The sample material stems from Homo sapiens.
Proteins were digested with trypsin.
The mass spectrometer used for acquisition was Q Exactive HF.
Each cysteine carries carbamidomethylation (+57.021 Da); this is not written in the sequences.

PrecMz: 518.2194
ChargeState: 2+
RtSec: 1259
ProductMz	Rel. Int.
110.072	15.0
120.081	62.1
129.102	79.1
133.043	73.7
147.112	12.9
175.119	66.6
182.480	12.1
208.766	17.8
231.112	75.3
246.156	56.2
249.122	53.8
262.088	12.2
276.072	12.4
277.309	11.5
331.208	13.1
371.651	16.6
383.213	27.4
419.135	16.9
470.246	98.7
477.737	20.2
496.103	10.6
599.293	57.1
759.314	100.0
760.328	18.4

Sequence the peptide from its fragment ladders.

The precursor ion (m/z 518.2194, charge 2+) has a neutral mass of 1034.424 Da.

Starting from water plus a proton (19.018), the y series reads from the C-terminus:
y1 175.119: +156.101 = R
y2 246.156: +71.037 = A
y3 383.213: +137.057 = H
y4 470.246: +87.033 = S
y5 599.293: +129.047 = E
y6 759.314: +160.021 = C(+57.02)
Intact peptide (MH+) less the final y ion: 276.12 = possibly E + F

That gives {276.12}CESHAR; these steps do not settle the rest.

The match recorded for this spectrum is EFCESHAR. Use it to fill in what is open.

The gap of 276.12 is EF, calculated 276.111.
The peptide's calculated mass is 1034.424 Da.

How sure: almost certain
Explained peaks:
110.072	imm. H
120.081	imm. F
133.043	imm. C(cam)
175.119	y1
246.156	y2
249.122	a2
371.651	y6-NH3^2+
383.213	y3
419.135	b3-H2O
470.246	y4
599.293	y5
759.314	y6